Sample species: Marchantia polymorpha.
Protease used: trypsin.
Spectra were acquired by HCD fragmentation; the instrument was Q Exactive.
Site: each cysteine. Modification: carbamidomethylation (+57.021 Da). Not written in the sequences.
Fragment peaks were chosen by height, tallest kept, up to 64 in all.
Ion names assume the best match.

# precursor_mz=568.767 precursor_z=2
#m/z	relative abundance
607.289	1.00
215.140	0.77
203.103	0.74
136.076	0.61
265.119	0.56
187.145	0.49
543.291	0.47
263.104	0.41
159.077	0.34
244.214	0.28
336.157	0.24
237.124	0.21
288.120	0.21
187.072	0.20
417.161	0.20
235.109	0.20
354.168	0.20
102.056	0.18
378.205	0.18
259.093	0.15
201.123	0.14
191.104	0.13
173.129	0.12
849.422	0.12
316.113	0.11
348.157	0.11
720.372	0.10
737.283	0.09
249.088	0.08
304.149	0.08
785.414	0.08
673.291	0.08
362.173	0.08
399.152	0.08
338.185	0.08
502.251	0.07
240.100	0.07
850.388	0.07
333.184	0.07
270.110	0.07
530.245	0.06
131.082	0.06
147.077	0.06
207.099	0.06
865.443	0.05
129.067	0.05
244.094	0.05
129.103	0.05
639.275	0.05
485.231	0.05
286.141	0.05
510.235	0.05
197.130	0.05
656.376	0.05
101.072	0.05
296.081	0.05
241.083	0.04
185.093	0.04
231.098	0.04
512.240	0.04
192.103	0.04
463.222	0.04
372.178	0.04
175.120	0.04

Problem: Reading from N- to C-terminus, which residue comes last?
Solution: Arginine, symbol R.

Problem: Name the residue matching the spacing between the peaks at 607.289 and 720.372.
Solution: The residue mass of leucine or isoleucine (L/I) is 113.084, which matches the gap of 113.083.

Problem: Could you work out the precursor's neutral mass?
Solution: First m/z − 1.00728, then × 2: 1135.519 Da.

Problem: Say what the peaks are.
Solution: 175.120 -> y(1)+ +R | 510.235 -> y(4)+ +SM[Oxidation]T | 607.289 -> y(5)+ +P | 304.149 -> y(5)++ | 720.372 -> y(6)+ +L | 849.422 -> y(7)+ +E | 159.077 -> b(2)+ +TG | 288.120 -> b(3)+ +E | 417.161 -> b(4)+ +E | 530.245 -> b(5)+ +L | 543.291 -> y(5)-CH4SO+ | 656.376 -> y(6)-CH4SO+ | 785.414 -> y(7)-CH4SO+ | 270.110 -> b(3)-H2O+ | 399.152 -> b(4)-H2O+ | 512.240 -> b(5)-H2O+ | 131.082 -> a(2)+ | 502.251 -> a(5)+ | 316.113 -> GEE internal | 354.168 -> EEL-H2O internal | 372.178 -> EEL internal | 102.056 -> immonium E

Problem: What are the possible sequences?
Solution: {"TGEELPSM[Oxidation]TR": "99%"}

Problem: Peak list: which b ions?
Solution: b2, b3, b4 and b5.

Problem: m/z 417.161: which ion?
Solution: The annotation at m/z 417.161 is b(4)+, which stands for the first 4 residues (TGEE), charge 1+.

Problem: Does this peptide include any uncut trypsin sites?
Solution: The peptide contains none.